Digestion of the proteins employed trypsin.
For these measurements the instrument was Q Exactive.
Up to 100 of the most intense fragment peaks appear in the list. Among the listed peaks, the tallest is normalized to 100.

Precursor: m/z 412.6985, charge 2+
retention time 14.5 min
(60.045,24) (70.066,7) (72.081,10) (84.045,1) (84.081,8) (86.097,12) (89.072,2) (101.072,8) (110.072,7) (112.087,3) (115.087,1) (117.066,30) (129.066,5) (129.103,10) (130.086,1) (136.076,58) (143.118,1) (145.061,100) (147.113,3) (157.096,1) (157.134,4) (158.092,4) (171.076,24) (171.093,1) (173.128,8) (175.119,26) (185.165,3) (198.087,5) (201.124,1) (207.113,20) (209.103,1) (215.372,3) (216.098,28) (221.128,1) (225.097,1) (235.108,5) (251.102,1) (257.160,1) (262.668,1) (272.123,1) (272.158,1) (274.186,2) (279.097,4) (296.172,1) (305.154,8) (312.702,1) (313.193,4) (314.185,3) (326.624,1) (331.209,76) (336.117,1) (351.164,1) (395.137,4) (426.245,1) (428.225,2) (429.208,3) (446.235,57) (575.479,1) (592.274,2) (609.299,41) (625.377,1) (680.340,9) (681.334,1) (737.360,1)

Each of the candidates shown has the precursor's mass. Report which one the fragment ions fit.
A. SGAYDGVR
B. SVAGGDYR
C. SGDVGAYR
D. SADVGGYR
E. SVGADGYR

The answer is A, SGAYDGVR. Series b and y, matched ions: 10 for A, 2 for B, 4 for C, 2 for D and 2 for E.

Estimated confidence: secure, 99%
Assignments: a1 (60.045), imm V (72.081), GA-CO internal (101.072), imm R-NH3 (112.087), a2 (117.066), GA internal (129.066), GV-CO internal (129.103), imm Y (136.076), b2 (145.061), GV internal (157.096), y1-NH3 (158.092), y1 (175.119), b3-H2O (198.087), AY-CO internal (207.113), b3 (216.098), AY internal (235.108), YD-CO internal (251.102), y2-NH3 (257.160), DGV internal (272.123), y2 (274.186), YD internal (279.097), y5 2+ (305.154), y3-NH3 (314.185), y3 (331.209), YDG internal (336.117), y4-H2O (428.225), y4-NH3 (429.208), y4 (446.235), y5-NH3 (592.274), y5 (609.299), y6 (680.340), y7 (737.360)